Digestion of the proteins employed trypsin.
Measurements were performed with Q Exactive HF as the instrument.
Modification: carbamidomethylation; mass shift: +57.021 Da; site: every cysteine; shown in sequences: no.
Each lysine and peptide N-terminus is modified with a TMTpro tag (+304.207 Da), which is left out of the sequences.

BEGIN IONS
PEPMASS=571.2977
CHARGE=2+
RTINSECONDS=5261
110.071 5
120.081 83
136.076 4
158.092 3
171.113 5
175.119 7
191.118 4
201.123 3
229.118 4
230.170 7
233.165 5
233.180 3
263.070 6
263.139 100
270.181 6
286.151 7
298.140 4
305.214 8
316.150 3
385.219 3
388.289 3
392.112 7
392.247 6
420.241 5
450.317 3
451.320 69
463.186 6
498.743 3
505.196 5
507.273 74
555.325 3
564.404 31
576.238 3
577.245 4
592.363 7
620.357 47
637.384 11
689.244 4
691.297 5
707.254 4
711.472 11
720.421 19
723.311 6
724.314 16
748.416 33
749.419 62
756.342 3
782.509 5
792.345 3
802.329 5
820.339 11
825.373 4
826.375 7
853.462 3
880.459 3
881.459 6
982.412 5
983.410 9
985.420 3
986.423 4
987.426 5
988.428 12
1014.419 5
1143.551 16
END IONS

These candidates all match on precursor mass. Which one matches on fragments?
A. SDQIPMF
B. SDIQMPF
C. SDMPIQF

B; SDIQMPF.

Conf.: probable
Identified fragments:
263.14 y2
392.25 b1
507.27 b2
620.36 b3
748.42 b4
592.36 a3
720.42 a4
201.12 int(DI-CO)
229.12 int(DI)
120.08 imm(F)
305.21 tag ion